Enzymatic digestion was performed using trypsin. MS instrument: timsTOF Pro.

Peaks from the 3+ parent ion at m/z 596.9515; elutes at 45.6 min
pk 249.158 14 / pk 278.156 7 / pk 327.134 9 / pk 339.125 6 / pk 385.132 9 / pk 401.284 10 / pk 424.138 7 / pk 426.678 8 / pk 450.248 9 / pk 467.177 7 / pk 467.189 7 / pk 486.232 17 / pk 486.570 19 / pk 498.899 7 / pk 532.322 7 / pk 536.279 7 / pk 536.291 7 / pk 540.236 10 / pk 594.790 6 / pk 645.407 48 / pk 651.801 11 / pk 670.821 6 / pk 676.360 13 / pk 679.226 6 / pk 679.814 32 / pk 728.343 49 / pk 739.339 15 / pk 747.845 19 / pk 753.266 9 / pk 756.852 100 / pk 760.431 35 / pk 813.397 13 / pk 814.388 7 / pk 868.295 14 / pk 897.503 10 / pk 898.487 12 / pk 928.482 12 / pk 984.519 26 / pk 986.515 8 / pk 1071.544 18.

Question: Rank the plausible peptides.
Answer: YLGPGDDSSHDLMLLR
Confidence: very strong, 99%
Runners-up: none

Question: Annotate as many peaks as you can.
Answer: 249.158 [a2], 385.132 [internal PGDD], 401.284 [y3], 532.322 [y4], 536.279 [y9²⁺], 645.407 [y5], 679.814 [y12²⁺], 728.343 [y13²⁺], 747.845 [y14-H2O²⁺], 756.852 [y14²⁺], 760.431 [y6], 813.397 [y15²⁺], 984.519 [y8], 1071.544 [y9]

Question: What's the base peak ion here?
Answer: Identity of m/z 756.852: y14²⁺ - the last 14 residues (GPGDDSSHDLMLLR), charge 2+.

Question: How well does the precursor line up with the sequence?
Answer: The theoretical m/z is 596.9577, which gives an error of -10.4 ppm.